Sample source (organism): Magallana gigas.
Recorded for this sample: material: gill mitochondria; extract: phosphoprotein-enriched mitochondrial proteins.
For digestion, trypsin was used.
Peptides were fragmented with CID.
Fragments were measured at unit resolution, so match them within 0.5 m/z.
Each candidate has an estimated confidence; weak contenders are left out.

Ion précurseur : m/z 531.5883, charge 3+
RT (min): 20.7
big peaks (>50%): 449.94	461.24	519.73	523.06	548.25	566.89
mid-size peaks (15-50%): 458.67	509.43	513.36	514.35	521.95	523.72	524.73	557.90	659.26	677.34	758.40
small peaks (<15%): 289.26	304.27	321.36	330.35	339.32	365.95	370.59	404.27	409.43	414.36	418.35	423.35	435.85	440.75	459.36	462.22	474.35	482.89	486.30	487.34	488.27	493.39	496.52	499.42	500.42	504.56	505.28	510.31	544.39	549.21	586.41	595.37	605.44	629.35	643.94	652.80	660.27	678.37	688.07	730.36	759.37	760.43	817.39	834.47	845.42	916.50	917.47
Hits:
#1 KGLSAATESAESGDNR 99%
Mods: none
Theoretical neutral mass: 1591.7438 Da
Explained intensity: 61%
Precursor neutral mass: 1591.743 Da
Order not fixed by the main ion series: K1-T7, N15-R16
Assignments: 289.26 y2, 404.27 y3, 461.24 y4, 548.25 y5, 677.34 y6, 339.32 y6++, 418.35 y8++, 482.89 y9++, 629.35 b7, 758.40 b8, 845.42 b9, 423.35 b9++, 916.50 b10, 458.67 b10++, 523.06 b11++, 566.89 b12++, 652.80 b14++, 659.26 y6-H2O, 730.36 y7-H2O, 817.39 y8-H2O, 414.36 b9-H2O++, 449.94 b10-H2O++, 514.35 b11-H2O++, 557.90 b12-H2O++, 586.41 b13-H2O++, 643.94 b14-H2O++, 595.37 b13++ or y12-H2O++, 462.22 y4 isotope, 549.21 y5 isotope, 678.37 y6 isotope, 917.47 b10 isotope